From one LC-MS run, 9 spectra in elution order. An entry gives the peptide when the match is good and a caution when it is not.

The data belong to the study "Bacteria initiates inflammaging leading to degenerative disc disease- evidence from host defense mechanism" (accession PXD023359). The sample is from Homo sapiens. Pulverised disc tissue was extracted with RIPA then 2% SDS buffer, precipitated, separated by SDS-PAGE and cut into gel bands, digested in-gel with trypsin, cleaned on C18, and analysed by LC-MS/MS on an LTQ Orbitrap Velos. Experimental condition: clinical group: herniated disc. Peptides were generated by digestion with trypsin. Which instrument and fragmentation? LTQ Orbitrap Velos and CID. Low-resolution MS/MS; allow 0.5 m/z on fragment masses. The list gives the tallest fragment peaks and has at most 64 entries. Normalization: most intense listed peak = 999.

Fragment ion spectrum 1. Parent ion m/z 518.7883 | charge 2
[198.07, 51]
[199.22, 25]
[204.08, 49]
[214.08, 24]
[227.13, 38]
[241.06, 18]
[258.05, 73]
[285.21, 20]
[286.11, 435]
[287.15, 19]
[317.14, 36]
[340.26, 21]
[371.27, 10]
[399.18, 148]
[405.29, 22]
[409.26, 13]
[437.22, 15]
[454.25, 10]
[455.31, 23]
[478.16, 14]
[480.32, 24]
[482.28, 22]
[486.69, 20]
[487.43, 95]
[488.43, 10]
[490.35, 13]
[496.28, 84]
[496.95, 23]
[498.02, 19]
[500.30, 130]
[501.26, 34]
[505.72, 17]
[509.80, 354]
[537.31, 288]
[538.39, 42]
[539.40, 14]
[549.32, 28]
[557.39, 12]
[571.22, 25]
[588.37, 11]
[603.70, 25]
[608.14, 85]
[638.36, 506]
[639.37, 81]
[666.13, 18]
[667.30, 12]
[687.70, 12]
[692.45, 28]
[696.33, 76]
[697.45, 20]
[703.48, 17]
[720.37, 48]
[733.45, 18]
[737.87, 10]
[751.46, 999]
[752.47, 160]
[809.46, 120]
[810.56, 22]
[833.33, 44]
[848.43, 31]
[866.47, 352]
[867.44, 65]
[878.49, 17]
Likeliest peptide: [Carbamidomethyl]-IDTLGIYGK [45%] or [Carbamidomethyl]-IDLTGIYGK [30%]
Peaks accounted for for the first candidate:
y2 +GK: 204.08
y4 +IY: 480.32
y5 +G: 537.31
y7 +TL: 751.46
y8 +D: 866.47
b2 +[Carbamidomethyl]-ID: 286.11
b4 +TL: 500.30
b7 +GIY: 833.33
y8-H2O: 848.43
b4-H2O: 482.28
precursor-H2O²⁺: 509.80
b4 M+1: 501.26
y5 M+1: 538.39
y7 M+1: 752.47
y8 M+1: 867.44

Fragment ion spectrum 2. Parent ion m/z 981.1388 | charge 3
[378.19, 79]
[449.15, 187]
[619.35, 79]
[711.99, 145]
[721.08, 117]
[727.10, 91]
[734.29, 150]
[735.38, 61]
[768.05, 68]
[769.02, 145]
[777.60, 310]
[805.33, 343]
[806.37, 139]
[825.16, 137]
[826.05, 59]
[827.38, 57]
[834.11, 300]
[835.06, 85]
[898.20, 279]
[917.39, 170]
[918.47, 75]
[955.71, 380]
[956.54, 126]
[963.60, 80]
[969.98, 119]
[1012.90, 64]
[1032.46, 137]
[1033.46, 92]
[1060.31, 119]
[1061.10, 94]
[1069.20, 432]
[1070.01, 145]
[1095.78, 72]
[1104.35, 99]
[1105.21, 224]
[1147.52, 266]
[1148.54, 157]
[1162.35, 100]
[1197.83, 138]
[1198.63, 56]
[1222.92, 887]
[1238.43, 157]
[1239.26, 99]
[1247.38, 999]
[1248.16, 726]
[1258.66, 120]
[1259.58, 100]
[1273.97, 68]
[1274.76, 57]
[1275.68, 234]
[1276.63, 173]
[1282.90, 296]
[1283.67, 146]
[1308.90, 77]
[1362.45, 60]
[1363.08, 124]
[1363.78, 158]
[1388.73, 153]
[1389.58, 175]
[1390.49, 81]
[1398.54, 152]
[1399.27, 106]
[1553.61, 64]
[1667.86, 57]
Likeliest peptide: TPGAVNAC[Propionamide]HLSC[Carbamidomethyl]SALLQDNIADAVAC[Carbamidomethyl]AK [45%]
Peaks accounted for:
y3 +C[Carbamidomethyl]AK: 378.19
y4 +A: 449.15
y6 +AV: 619.35
y7 +D: 734.29
y8 +A: 805.33
y10 +NI: 1032.46
y11 +D: 1147.52
y12 +Q: 1275.68
y13 +L: 1388.73
y23²⁺: 1258.66
b14²⁺: 721.08
b15 +L: 1553.61
b15²⁺: 777.60
b16²⁺ +L: 834.11
b17²⁺ +Q: 898.20
b18²⁺ +D: 955.71
b19²⁺ +N: 1012.90
b20²⁺ +I: 1069.20
b22²⁺ +AD: 1162.35
b23²⁺ +A: 1197.83
b24²⁺ +V: 1247.38
b25²⁺ +A: 1282.90
b26²⁺ +C[Carbamidomethyl]: 1362.45
b27²⁺ +A: 1398.54
b14-H2O²⁺: 711.99
b16-H2O²⁺: 825.16
b21-H2O²⁺: 1095.78
b21²⁺ or b11-H2O: 1104.35
b27-NH3²⁺ or b27-H2O²⁺: 1389.58
y7 M+1: 735.38
y8 M+1: 806.37
y10 M+1: 1033.46
y11 M+1: 1148.54
y12 M+1: 1276.63

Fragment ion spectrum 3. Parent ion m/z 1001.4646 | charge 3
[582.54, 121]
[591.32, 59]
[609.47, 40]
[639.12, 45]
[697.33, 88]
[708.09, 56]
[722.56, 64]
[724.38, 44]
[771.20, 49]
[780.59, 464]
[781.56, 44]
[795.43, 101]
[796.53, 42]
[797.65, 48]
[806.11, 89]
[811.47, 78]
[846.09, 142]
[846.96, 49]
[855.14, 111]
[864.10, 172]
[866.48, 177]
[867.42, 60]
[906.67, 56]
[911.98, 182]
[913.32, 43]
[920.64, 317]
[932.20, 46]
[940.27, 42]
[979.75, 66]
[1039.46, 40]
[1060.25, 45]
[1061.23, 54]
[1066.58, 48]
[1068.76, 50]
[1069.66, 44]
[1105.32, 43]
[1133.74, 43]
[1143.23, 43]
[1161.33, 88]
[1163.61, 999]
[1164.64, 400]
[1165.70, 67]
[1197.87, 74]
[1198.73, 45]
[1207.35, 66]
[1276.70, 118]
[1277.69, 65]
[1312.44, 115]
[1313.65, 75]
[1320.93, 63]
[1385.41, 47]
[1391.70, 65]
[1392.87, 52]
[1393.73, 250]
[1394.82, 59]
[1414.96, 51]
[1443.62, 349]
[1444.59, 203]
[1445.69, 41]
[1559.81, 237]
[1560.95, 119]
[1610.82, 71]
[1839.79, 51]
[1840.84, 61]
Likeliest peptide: SHC[Carbamidomethyl]IAE[Methyl]VENDE[Methyl]MPADLPSLAADFVESK [30%] or SHC[Carbamidomethyl]IAE[Methyl]VEND[Methyl]EMPADLPSLAADFVESK [15%] or SHC[Carbamidomethyl]IAEVE[Methyl]NDE[Methyl]MPADLPSLAADFVESK [15%] or SHC[Carbamidomethyl]IAEVE[Methyl]ND[Methyl]EMPADLPSLAADFVESK [10%]
Peaks accounted for for the first candidate:
y5: 609.47
y6 +D: 724.38
y7 +A: 795.43
y8 +A: 866.48
y10 +SL: 1066.58
y11 +P: 1163.61
y11²⁺: 582.54
y12 +L: 1276.70
y13 +D: 1391.70
y15 +PA: 1559.81
y15²⁺: 780.59
y16²⁺ +M: 846.09
b7: 811.47
b12: 1443.62
b15²⁺ +PAD: 864.10
b16 +L: 1839.79
b16²⁺: 920.64
y5-H2O: 591.32
b15-H2O²⁺: 855.14
b11 or b24-NH3²⁺: 1312.44
y7 M+1: 796.53
y8 M+1: 867.42
y11 M+1: 1164.64
y12 M+1: 1277.69
y13 M+1: 1392.87
b12 M+1: 1444.59
y15 M+1: 1560.95
b16 M+1: 1840.84

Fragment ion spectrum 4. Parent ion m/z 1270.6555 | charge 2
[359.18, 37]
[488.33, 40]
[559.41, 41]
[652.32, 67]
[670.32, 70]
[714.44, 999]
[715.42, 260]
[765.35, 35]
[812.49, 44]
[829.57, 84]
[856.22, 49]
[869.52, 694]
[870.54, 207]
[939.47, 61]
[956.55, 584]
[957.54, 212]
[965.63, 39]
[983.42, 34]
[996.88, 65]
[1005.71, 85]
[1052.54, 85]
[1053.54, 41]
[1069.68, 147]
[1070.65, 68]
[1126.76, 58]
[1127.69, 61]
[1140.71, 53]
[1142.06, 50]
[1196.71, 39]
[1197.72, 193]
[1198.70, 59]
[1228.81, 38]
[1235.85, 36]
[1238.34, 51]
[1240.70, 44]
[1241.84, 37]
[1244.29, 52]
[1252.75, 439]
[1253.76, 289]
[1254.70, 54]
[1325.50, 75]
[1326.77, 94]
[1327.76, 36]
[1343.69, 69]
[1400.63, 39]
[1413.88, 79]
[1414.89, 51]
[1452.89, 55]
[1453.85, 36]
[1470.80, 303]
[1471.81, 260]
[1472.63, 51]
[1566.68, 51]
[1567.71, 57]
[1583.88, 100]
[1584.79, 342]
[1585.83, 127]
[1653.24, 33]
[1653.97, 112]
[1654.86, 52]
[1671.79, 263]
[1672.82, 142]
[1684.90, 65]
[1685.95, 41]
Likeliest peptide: [Carbamidomethyl]-VTASDPLDTLGSEGALSPGGVASLLR [35%]
Peaks accounted for:
y4: 488.33
y5 +A: 559.41
y7 +GV: 715.42
y9 +PG: 869.52
y10 +S: 956.55
y11 +L: 1069.68
y12 +A: 1140.71
y13 +G: 1197.72
y14 +E: 1326.77
y15 +S: 1413.88
y16 +G: 1470.80
y17 +L: 1583.88
y18 +T: 1684.90
y21²⁺ +PLD: 1005.71
y24²⁺ +ASD: 1142.06
b11: 1127.69
b13 +SE: 1343.69
b14 +G: 1400.63
b16 +AL: 1584.79
b17 +S: 1671.79
y16-H2O: 1452.89
b9-H2O: 939.47
b10-H2O: 1052.54
b12-H2O: 1196.71
b16-H2O: 1566.68
y9 M+1: 870.54
y13 M+1: 1198.70
y14 M+1: 1327.76
y15 M+1: 1414.89
b16 M+1: 1585.83
b17 M+1: 1672.82
y18 M+1: 1685.95

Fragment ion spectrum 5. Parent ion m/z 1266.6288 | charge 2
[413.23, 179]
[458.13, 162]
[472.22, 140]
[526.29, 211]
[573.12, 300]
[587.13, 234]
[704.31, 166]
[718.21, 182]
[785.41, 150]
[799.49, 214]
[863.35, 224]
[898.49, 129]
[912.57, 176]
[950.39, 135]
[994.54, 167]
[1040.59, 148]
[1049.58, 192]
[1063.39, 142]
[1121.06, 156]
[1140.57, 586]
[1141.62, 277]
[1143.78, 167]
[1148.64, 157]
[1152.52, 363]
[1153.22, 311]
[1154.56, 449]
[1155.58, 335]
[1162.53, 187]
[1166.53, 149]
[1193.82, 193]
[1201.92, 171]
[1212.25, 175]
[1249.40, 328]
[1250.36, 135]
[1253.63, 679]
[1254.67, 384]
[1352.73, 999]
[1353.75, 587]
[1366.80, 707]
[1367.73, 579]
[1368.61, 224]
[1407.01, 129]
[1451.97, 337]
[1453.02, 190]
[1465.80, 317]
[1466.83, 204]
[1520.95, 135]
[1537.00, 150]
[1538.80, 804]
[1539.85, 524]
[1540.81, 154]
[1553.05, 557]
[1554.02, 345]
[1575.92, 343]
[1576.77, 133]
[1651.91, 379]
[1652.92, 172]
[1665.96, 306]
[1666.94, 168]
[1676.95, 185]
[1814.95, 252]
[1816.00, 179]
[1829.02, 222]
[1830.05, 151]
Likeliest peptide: unknown

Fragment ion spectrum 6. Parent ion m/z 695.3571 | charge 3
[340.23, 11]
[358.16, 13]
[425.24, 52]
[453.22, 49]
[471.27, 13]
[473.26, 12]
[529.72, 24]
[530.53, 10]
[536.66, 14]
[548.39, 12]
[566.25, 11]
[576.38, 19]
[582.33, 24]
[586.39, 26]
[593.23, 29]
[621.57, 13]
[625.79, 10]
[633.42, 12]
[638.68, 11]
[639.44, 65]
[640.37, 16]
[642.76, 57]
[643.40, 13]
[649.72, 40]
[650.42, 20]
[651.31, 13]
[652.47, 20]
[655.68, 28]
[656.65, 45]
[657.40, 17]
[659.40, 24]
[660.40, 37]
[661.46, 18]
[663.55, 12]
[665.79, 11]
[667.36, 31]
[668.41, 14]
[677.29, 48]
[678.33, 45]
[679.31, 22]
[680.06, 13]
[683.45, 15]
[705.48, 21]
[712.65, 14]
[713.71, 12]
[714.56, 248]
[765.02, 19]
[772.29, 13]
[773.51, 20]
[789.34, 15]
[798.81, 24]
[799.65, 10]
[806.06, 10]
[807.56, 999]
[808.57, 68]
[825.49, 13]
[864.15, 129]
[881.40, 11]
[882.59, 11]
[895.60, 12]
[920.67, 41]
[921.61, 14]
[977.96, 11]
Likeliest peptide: EDLIWELLNQAQE[Methyl]HFGK [55%] or EDLIWE[Methyl]LLNQAQEHFGK [30%]
Peaks accounted for for the first candidate:
y10²⁺: 593.23
y12²⁺ +EL: 714.56
y13²⁺ +W: 807.56
y14²⁺ +I: 864.15
y15²⁺ +L: 920.67
b4-H2O: 453.22
b5-H2O: 639.44
b5-H2O M+1: 640.37

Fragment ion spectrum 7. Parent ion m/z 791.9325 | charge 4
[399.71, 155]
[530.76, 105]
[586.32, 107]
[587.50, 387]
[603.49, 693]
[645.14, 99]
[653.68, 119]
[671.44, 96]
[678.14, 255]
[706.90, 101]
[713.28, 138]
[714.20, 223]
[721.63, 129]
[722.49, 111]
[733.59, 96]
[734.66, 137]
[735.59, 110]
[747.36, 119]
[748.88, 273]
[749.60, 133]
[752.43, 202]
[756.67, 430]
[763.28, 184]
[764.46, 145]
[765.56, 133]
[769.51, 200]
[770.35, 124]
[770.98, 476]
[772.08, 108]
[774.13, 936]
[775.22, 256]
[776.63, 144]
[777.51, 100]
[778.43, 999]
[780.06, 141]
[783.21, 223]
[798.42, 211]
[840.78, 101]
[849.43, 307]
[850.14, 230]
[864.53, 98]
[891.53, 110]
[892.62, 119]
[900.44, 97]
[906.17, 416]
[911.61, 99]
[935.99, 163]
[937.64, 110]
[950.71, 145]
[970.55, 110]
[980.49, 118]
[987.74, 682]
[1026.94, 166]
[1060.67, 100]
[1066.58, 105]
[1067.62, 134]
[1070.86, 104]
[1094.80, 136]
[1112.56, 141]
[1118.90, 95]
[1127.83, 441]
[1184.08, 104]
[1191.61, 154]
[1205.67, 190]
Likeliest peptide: LPSGLPVSLLTLYLDN[Deamidated]NKISNIPDEYFK [50%] or LPSGLPVSLLTLYLDNN[Deamidated]KISNIPDEYFK [40%]
Peaks accounted for for the first candidate:
y4: 586.32
y6 +PD: 798.42
y7 +I: 911.61
y9 +SN: 1112.56
y15²⁺: 906.17
y16²⁺ +Y: 987.74
y18²⁺ +TL: 1094.80
b9: 864.53
b12 +LTL: 1191.61
b18²⁺: 970.55
b20²⁺ +IS: 1070.86
b21²⁺ +N: 1127.83
b22²⁺ +I: 1184.08
b11-H2O: 1060.67
b14²⁺ or y12²⁺: 734.66
y14²⁺ or b16²⁺: 849.43

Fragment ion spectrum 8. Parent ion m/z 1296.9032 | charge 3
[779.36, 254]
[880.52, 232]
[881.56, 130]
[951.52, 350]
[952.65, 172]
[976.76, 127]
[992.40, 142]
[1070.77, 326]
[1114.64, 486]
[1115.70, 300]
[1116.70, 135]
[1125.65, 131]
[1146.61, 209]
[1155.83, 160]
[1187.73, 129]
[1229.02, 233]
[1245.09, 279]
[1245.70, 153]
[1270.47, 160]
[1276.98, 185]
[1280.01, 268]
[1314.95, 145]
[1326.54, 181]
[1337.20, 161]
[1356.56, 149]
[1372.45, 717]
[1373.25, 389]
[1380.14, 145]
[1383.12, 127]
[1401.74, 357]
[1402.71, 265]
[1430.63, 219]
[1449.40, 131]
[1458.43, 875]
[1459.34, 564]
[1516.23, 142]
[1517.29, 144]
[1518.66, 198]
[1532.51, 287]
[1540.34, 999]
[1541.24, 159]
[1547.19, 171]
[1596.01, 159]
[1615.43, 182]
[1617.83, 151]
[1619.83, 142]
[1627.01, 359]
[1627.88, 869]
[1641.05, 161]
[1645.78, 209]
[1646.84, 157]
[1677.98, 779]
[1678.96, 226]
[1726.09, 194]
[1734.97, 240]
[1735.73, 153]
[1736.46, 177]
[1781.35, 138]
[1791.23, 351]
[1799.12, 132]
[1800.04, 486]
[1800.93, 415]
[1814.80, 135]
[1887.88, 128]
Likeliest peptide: unidentified

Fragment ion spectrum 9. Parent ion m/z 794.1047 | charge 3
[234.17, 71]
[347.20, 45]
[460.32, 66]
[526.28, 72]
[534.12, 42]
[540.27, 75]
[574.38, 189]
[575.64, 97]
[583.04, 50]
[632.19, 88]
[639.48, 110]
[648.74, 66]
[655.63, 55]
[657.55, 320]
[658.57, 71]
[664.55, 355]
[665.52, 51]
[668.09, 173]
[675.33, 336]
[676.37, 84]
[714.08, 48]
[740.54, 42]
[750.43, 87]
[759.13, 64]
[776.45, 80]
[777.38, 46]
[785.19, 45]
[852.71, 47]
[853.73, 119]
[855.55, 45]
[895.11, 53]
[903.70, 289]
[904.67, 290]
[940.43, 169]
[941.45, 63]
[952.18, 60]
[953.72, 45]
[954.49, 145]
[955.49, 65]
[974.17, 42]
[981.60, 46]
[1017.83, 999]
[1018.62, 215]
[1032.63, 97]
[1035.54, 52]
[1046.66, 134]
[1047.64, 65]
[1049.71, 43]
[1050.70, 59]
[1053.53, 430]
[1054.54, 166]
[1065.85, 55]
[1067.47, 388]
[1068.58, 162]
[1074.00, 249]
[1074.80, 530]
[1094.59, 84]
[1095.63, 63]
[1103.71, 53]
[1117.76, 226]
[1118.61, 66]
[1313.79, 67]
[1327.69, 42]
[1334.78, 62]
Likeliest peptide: unassigned